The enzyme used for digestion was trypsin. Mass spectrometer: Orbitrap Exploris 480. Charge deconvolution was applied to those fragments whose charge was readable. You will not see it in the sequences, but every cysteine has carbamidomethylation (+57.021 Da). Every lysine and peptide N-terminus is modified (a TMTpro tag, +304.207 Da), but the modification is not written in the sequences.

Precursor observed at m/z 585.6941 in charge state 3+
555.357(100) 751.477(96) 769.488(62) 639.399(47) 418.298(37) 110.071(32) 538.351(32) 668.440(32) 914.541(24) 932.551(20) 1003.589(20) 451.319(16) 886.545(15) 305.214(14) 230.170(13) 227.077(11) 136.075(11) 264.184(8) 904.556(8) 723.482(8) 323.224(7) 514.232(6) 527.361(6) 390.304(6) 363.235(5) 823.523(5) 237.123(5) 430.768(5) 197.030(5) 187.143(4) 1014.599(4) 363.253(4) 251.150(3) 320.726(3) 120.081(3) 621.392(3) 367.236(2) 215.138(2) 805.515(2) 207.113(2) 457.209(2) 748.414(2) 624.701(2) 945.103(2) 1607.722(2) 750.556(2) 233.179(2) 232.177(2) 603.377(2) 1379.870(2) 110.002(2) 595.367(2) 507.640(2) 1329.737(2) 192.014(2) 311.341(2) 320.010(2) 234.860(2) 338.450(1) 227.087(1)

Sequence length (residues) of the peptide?
It has 10 residues.

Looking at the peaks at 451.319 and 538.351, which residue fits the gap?
The gap amounts to 87.032; the matching residue is serine (S) at residue mass 87.032.

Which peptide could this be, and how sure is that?
LHLTYAITSK (99%)

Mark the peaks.
110.071: Imm-H
136.075: Imm-Y
187.143: internal LT-CO
215.138: internal LT
251.150: internal HL
305.214: intact tag
390.304: a1
418.298: b1
451.319: y1
527.361: a2
538.351: y2
555.357: b2
621.392: y3-H2O
639.399: y3
668.440: b3
751.477: b4-H2O
769.488: b4
805.515: y5-H2O
823.523: y5
904.556: a5
914.541: b5-H2O
932.551: b5
1003.589: b6

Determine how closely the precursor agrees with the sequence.
That is an error of +1.0 ppm, since the calculated m/z is 585.6935.

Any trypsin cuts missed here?
It has none.